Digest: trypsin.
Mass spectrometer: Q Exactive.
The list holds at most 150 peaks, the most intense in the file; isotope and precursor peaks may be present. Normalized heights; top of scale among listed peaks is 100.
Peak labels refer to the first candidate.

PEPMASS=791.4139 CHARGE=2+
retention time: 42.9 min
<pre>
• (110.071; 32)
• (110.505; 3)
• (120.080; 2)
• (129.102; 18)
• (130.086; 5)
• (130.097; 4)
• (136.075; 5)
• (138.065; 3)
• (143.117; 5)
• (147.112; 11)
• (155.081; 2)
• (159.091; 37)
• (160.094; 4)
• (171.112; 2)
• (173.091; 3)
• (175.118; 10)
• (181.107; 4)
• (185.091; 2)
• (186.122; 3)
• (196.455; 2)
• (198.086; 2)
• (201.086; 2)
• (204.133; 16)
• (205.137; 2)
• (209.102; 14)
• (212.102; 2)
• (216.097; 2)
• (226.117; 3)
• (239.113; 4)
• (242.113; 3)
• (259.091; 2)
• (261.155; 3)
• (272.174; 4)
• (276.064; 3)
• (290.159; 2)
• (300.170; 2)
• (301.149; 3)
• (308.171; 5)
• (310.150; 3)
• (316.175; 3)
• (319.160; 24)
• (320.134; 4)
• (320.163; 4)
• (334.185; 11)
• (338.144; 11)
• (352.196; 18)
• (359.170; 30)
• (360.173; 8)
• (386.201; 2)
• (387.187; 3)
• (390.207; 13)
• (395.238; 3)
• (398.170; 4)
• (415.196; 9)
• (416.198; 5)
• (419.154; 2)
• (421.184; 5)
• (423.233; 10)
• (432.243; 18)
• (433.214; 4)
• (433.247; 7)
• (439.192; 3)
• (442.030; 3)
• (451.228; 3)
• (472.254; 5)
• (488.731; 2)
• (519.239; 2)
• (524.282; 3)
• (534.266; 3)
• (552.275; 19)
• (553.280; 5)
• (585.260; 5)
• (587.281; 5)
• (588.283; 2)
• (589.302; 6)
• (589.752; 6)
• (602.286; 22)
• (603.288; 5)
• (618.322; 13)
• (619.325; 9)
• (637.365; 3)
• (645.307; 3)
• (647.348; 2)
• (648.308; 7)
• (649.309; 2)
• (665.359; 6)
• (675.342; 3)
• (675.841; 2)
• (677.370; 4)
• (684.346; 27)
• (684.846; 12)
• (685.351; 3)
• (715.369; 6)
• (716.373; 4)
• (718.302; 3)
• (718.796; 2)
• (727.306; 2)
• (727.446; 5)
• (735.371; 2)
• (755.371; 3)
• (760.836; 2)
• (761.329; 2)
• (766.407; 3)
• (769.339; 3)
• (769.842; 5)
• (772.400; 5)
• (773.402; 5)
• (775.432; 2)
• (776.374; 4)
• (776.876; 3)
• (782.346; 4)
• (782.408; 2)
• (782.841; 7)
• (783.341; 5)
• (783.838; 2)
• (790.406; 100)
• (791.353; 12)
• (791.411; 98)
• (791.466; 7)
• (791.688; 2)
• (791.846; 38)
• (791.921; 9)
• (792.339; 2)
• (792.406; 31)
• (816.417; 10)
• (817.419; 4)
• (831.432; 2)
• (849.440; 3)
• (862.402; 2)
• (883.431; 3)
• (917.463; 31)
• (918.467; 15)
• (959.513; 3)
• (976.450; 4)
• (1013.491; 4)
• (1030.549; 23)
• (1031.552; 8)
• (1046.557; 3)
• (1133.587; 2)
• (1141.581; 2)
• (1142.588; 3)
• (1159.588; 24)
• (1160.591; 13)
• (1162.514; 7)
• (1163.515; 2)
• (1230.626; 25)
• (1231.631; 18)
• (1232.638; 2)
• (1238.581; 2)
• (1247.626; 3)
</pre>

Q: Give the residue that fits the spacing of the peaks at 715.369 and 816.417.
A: The difference is 101.048, which corresponds to threonine (T), residue mass 101.048.

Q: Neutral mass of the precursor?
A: 1580.813 Da; that is (m/z − 1.00728) times 2.

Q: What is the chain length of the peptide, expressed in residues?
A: 14 residues.

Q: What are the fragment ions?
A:
- immonium H, 110.071
- int AE-CO, 173.091
- y1, 175.118
- int HA-CO, 181.107
- int NT-H2O, 198.086
- int AE, 201.086
- int HA, 209.102
- int NT, 216.097
- int TH, 239.113
- int THA, 310.150
- int HAE-H2O, 320.134
- b3-H2O, 334.185
- int HAE, 338.144
- b3, 352.196
- y3, 390.207
- a4, 395.238
- b4, 423.233
- int THAE, 439.192
- int HAEI, 451.228
- a5, 524.282
- b5-H2O, 534.266
- b5, 552.275
- b5 isotope, 553.280
- y5-NH3, 585.260
- y5, 602.286
- y5 isotope, 603.288
- a6, 637.365
- b6-H2O, 647.348
- b6, 665.359
- y12-H2O(2+), 675.342
- y12-H2O(2+) isotope, 675.841
- y12(2+), 684.346
- y12(2+) isotope, 684.846
- y12(2+) 2nd isotope, 685.351
- y6, 715.369
- y6 isotope, 716.373
- b7, 766.407
- parent-H2O(2+), 782.408
- parent(2+), 791.411
- y7, 816.417
- y7 isotope, 817.419
- b8-H2O, 849.440
- y8, 917.463
- y8 isotope, 918.467
- y9, 1030.549
- y9 isotope, 1031.552
- y10-H2O, 1141.581
- y10-H2O isotope, 1142.588
- y10, 1159.588
- y10 isotope, 1160.591
- y11, 1230.626
- y11 isotope, 1231.631
- y11 2nd isotope, 1232.638

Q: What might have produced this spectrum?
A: LTHAEITTLPDNTR
Conf.: almost certain
Alternative assignments: nothing close

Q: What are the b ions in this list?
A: b3, b4, b5, b6 and b7.